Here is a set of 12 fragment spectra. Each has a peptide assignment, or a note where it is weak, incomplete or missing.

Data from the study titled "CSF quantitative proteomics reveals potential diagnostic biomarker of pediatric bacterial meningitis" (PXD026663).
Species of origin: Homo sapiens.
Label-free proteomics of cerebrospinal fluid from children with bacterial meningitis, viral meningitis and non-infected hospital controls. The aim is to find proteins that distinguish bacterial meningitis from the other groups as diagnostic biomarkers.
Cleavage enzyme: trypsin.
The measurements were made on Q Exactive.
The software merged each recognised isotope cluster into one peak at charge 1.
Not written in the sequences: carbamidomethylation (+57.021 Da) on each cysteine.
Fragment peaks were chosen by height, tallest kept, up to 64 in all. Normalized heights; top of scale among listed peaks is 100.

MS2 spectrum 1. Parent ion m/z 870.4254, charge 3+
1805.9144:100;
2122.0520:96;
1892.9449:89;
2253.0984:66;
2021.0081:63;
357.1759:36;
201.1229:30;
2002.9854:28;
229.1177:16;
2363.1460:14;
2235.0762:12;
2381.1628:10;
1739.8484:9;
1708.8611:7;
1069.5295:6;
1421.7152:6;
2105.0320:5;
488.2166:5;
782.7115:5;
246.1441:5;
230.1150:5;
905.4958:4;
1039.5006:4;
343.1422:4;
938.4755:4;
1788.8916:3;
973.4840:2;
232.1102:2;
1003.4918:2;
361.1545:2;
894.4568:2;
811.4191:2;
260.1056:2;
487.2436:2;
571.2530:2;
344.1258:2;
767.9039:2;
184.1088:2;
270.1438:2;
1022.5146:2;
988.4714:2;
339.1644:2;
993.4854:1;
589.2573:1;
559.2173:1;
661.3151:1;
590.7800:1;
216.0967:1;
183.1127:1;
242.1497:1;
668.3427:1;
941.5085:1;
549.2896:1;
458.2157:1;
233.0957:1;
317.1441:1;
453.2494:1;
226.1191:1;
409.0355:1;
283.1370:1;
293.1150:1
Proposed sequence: DIQMTQTPSSLSASLGDRVSISCR
Conf.: tentative, 60%
Alternatives: none in contention
Peak identities:
a2: 201.1229
b2: 229.1177
TQ internal: 230.1150
QM-CO internal: 232.1102
MT internal: 233.0957
IQ internal: 242.1497
QM internal: 260.1056
b3-H2O: 339.1644
QMT-H2O internal: 343.1422
b3: 357.1759
QMT internal: 361.1545
b4: 488.2166
b5-H2O: 571.2530
y18: 1892.9449
y19-H2O: 2002.9854
y19: 2021.0081
y20-NH3: 2105.0320
y20: 2122.0520
y21-H2O: 2235.0762
y21: 2253.0984
y22-H2O: 2363.1460
y22: 2381.1628

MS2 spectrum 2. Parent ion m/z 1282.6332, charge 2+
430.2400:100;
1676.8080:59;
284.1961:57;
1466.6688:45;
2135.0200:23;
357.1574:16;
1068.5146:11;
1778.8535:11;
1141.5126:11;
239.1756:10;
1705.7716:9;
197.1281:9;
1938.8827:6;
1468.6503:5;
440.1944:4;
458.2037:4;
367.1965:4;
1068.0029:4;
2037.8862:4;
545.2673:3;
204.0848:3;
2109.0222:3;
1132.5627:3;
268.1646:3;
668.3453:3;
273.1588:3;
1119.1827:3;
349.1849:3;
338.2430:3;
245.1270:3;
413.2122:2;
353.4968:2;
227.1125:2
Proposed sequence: GLLFPVCTPLPVEGELCHDPASR
Conf.: good, 90%
Alternatives: none in contention
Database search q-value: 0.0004
Species: Homo sapiens
Peak identities:
PV internal: 197.1281
y2-NH3: 245.1270
b3: 284.1961
PVC internal: 357.1574
y4-NH3: 413.2122
y4: 430.2400
PVCT internal: 458.2037
y5: 545.2673
PVCTPL internal: 668.3453
y10: 1141.5126
y13: 1466.6688
y15: 1676.8080
b19: 2135.0200

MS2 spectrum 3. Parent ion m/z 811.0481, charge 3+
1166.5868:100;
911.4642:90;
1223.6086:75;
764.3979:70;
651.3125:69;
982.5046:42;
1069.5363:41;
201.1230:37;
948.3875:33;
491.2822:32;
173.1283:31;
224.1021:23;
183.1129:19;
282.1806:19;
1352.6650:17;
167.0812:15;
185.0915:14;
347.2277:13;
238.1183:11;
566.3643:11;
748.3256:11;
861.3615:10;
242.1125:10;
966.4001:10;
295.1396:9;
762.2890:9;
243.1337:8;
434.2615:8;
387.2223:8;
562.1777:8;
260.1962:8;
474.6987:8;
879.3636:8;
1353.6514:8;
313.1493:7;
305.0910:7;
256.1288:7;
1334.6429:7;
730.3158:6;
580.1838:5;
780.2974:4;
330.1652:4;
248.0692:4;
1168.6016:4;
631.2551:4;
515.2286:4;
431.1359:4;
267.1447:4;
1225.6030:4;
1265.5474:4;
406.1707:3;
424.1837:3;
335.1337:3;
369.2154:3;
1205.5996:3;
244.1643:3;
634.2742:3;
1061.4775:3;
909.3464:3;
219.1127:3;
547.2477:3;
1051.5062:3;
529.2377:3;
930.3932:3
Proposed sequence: VTVSCSGGMSLEGPSAFLCGSSLK
Conf.: firm, 99%
Alternatives: none in contention
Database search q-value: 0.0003
Species: Homo sapiens
Peak identities:
PS-H2O internal: 167.0812
a2: 173.1283
b2-H2O: 183.1129
PS internal: 185.0915
b2: 201.1230
AF internal: 219.1127
GPS-H2O internal: 224.1021
PSA-H2O internal: 238.1183
GPS internal: 242.1125
LE internal: 243.1337
SC internal: 248.0692
PSA internal: 256.1288
y2: 260.1962
b3-H2O: 282.1806
CSG internal: 305.0910
GPSA internal: 313.1493
SLE internal: 330.1652
y3: 347.2277
b4-H2O: 369.2154
b4: 387.2223
y4: 434.2615
y5: 491.2822
b5-H2O: 529.2377
b5: 547.2477
y6: 651.3125
b8-H2O: 730.3158
b8: 748.3256
y7: 764.3979
b9-H2O: 861.3615
b9: 879.3636
y8: 911.4642
b10-H2O: 948.3875
b10: 966.4001
y9: 982.5046
b11-H2O: 1061.4775
y10: 1069.5363
y11: 1166.5868
y12-H2O: 1205.5996
y12: 1223.6086
b13: 1265.5474
y13-H2O: 1334.6429
y13: 1352.6650

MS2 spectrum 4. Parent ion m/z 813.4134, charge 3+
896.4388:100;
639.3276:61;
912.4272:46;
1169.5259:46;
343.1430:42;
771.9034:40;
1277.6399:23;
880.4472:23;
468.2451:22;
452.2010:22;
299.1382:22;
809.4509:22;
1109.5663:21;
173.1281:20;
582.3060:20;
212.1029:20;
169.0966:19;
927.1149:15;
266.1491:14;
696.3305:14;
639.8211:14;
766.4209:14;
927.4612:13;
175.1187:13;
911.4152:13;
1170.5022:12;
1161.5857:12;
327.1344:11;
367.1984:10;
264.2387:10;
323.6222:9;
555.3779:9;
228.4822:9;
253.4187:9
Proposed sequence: SIMIHWQPPAPATQNGQITGYK
Conf.: good, 90%
Alternatives: none in contention
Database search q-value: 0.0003
Species: Homo sapiens
Peak identities:
PA internal: 169.0966
a2: 173.1281
PPA internal: 266.1491
y3: 367.1984
HWQ internal: 452.2010
y4: 468.2451
b5: 582.3060
y12²⁺: 639.3276
y7: 766.4209
y15²⁺: 771.9034
y8: 880.4472
b7: 896.4388
y10: 1109.5663
b10: 1161.5857
y12: 1277.6399

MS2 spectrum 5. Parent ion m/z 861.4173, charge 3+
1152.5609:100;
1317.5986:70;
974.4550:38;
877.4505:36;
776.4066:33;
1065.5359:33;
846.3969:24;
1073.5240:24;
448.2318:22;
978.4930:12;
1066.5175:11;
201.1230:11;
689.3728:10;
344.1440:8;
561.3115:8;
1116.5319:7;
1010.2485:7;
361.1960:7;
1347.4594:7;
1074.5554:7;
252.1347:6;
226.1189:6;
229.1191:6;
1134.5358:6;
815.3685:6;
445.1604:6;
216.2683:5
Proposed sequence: GPPGPPEDVQVEDISSTTSQLSWR
Conf.: firm, 99%
Alternatives: none in contention
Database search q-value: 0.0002
Species: Homo sapiens
Peak identities:
IS internal: 201.1230
VE internal: 229.1191
b3: 252.1347
EDV internal: 344.1440
y2: 361.1960
y3: 448.2318
y4: 561.3115
y5: 689.3728
y6: 776.4066
b9: 846.3969
y7: 877.4505
b10: 974.4550
y8: 978.4930
y9: 1065.5359
b11: 1073.5240
y10-H2O: 1134.5358
y10: 1152.5609
b13: 1317.5986

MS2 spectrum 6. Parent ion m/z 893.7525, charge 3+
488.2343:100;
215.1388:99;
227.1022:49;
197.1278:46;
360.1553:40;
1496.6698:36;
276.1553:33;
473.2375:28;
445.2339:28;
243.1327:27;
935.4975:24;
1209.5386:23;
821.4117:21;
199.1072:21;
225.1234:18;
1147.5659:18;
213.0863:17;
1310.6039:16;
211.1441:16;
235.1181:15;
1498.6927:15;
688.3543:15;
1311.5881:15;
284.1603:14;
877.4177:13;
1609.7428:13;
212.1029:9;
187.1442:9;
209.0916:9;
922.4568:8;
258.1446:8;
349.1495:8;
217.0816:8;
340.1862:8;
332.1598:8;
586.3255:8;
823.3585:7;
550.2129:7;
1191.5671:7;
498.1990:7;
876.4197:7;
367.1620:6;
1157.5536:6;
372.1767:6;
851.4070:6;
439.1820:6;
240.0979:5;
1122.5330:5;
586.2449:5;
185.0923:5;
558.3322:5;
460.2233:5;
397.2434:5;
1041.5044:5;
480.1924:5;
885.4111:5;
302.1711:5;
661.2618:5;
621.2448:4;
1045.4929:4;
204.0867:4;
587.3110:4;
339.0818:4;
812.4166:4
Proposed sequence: EIEPEPDFILWTGDDTPHVPDEK
Conf.: firm, 99%
Alternatives: none in contention
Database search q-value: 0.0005
Species: Homo sapiens
Peak identities:
PD-CO internal: 185.0923
VP internal: 197.1278
TP internal: 199.1072
EP-H2O internal: 209.0916
PD internal: 213.0863
a2: 215.1388
DT internal: 217.0816
b2-H2O: 225.1234
EP internal: 227.1022
PH internal: 235.1181
b2: 243.1327
y2-H2O: 258.1446
y2: 276.1553
IEP internal: 340.1862
PDF internal: 360.1553
b3: 372.1767
PEPD internal: 439.1820
PDFI internal: 473.2375
y4: 488.2343
PDFIL internal: 586.3255
y5: 587.3110
y7: 821.4117
y8: 922.4568
y18²⁺: 1041.5044
y11: 1209.5386
y12: 1310.6039
y13: 1496.6698
y14: 1609.7428

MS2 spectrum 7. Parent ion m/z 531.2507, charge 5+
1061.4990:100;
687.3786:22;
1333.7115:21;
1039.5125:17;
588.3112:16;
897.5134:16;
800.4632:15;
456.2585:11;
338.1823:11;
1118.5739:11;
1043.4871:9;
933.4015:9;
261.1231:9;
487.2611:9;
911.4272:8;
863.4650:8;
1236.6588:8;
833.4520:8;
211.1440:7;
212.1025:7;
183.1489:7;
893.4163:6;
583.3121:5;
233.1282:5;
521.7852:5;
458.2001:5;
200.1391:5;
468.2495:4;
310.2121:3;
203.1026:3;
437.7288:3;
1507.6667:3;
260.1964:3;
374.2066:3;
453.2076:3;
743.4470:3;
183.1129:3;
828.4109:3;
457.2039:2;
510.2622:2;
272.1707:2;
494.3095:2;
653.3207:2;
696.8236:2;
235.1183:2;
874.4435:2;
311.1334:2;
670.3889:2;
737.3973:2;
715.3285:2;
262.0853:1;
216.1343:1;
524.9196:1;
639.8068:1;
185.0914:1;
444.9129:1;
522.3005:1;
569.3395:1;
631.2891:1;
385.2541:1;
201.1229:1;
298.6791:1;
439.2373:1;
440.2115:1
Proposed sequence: TTCTKTQPNLDNCPFHDQPHLK
Conf.: good, 90%
Alternatives: none in contention
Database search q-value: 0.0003
Species: Homo sapiens
Peak identities:
b2-H2O: 185.0914
b2: 203.1026
y2: 260.1964
y7²⁺: 437.7288
y4: 494.3095
y10-NH3²⁺: 631.2891
y10²⁺: 639.8068
y11²⁺: 696.8236
y6: 737.3973
y7: 874.4435
y9: 1118.5739
y12: 1507.6667

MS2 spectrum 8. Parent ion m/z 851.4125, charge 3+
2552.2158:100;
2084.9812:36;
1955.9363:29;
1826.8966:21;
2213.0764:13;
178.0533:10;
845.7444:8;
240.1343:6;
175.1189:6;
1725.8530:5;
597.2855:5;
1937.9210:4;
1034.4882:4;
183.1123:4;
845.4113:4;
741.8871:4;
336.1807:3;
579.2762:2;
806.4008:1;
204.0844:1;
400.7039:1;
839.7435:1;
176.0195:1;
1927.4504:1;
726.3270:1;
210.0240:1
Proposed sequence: [Gln->pyro-Glu]-QVEKEETNEIQVVNEEPQRDR
Conf.: firm, 99%
Alternatives: none in contention
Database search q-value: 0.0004
Species: Homo sapiens
Peak identities:
y1: 175.1189
a2: 183.1123
y5²⁺: 336.1807
y6²⁺: 400.7039
b5-H2O: 579.2762
b5: 597.2855
b6: 726.3270
y12²⁺: 741.8871
y13²⁺: 806.4008
precursor-H2O³⁺: 845.4113
precursor-NH3³⁺: 845.7444
y17-NH3²⁺: 1034.4882
y14: 1725.8530
y15: 1826.8966
y16-H2O: 1937.9210
y16: 1955.9363
y17: 2084.9812
y18: 2213.0764
precursor: 2552.2158

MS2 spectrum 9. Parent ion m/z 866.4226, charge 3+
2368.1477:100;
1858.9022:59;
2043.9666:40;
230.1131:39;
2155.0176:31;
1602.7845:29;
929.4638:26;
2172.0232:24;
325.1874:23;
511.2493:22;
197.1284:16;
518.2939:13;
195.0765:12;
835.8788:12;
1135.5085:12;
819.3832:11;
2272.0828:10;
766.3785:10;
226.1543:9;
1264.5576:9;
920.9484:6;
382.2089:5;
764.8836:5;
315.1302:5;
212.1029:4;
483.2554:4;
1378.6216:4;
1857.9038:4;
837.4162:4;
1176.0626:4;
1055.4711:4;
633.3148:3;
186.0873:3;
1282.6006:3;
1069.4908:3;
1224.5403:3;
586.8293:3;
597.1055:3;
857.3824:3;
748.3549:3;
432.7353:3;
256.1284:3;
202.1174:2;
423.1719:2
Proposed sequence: TQPVQGEPSAPKLEGQMGEDGNSIK
Conf.: good, 90%
Alternatives: none in contention
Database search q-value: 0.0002
Species: Homo sapiens
Peak identities:
QG internal: 186.0873
PV internal: 197.1284
a2: 202.1174
b2-H2O: 212.1029
PK internal: 226.1543
b2: 230.1131
PSA internal: 256.1284
QGE internal: 315.1302
QPV internal: 325.1874
PVQG internal: 382.2089
PVQGE internal: 511.2493
y5: 518.2939
y6: 633.3148
y8: 819.3832
b8: 837.4162
y18-NH3²⁺: 920.9484
y18²⁺: 929.4638
y11: 1135.5085
y23-NH3²⁺: 1176.0626
y12: 1264.5576
y15: 1602.7845
y18: 1857.9038
y20: 2043.9666
y21-NH3: 2155.0176
y21: 2172.0232
y23: 2368.1477

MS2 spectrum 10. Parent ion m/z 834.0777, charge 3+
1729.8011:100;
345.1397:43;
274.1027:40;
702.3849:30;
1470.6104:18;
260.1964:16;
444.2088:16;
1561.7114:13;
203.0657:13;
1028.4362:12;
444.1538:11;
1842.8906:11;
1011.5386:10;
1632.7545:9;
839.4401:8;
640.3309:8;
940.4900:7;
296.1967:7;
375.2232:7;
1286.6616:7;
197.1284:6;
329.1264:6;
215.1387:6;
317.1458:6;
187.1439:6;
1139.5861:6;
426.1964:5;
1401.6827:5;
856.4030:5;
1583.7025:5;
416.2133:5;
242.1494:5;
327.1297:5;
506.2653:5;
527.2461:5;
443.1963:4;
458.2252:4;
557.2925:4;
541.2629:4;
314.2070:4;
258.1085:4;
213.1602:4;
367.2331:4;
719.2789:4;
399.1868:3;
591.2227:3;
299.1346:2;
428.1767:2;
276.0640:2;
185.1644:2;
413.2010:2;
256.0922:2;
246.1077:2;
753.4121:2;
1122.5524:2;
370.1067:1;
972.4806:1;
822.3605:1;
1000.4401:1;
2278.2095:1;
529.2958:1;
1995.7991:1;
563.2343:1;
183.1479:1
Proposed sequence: SDAAVLTIPACDFQATHPVMDLK
Conf.: firm, 99%
Alternatives: none in contention
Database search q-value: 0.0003
Species: Homo sapiens
Peak identities:
VL-CO internal: 185.1644
LT-CO internal: 187.1439
PV internal: 197.1284
b2: 203.0657
VL internal: 213.1602
LT internal: 215.1387
AAV internal: 242.1494
a3: 246.1077
b3-H2O: 256.0922
DAA internal: 258.1085
y2: 260.1964
b3: 274.1027
CD internal: 276.0640
VLT-H2O internal: 296.1967
VLT internal: 314.2070
a4: 317.1458
b4-H2O: 327.1297
PAC internal: 329.1264
b4: 345.1397
y3: 375.2232
a5: 416.2133
b5-H2O: 426.1964
PVMD internal: 443.1963
PACD internal: 444.1538
b5: 444.2088
y4: 506.2653
a6: 529.2958
b6: 557.2925
PACDF internal: 591.2227
b7-H2O: 640.3309
y6: 702.3849
PACDFQ internal: 719.2789
b8-H2O: 753.4121
y7: 839.4401
y15-H2O²⁺: 856.4030
y8: 940.4900
y10-NH3: 1122.5524
y10: 1139.5861
y11: 1286.6616
y12: 1401.6827
y13: 1561.7114
y14: 1632.7545
y15: 1729.8011
y16: 1842.8906

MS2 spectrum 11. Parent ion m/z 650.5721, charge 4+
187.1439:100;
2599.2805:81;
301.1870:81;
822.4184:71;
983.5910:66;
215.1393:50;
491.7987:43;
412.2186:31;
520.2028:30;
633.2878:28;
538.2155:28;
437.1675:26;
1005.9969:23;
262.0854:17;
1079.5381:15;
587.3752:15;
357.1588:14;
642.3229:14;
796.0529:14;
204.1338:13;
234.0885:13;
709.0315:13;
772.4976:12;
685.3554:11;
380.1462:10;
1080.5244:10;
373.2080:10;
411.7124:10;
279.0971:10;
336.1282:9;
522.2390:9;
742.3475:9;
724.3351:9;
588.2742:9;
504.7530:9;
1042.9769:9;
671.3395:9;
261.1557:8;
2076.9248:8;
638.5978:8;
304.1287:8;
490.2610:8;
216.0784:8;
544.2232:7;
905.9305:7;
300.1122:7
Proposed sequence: LTCTLSSGHSSYIIAWHQQQPGK
Conf.: good, 90%
Alternatives: none in contention
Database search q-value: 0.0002
Species: Homo sapiens
Peak identities:
a2: 187.1439
y2: 204.1338
b2: 215.1393
TC-CO internal: 234.0885
TC internal: 262.0854
y3: 301.1870
b3-H2O: 357.1588
y7²⁺: 411.7124
y4-NH3: 412.2186
y12³⁺: 490.2610
y8²⁺: 504.7530
HQQQ internal: 522.2390
y6: 685.3554
y7: 822.4184
y18²⁺: 1005.9969
y9: 1079.5381
precursor: 2599.2805

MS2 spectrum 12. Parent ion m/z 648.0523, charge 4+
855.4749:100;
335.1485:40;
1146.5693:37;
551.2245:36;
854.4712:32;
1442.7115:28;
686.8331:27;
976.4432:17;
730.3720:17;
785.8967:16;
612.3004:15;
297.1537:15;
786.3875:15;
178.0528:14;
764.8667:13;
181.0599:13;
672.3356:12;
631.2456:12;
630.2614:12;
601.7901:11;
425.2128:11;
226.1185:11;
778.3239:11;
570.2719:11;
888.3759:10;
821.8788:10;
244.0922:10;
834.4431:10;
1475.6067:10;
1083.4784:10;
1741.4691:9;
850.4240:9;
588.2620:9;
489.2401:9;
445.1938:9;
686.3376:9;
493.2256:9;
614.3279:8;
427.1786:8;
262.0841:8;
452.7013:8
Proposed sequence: AVASTVHNTHQPQAQQNEPSECR
Conf.: good, 90%
Alternatives: none in contention
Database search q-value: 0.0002
Species: Homo sapiens
Peak identities:
PQA internal: 297.1537
y2: 335.1485
STVH internal: 425.2128
y4: 551.2245
y5-H2O: 630.2614
y5-NH3: 631.2456
b13²⁺: 686.3376
b15²⁺: 785.8967
b11: 1146.5693
b14: 1442.7115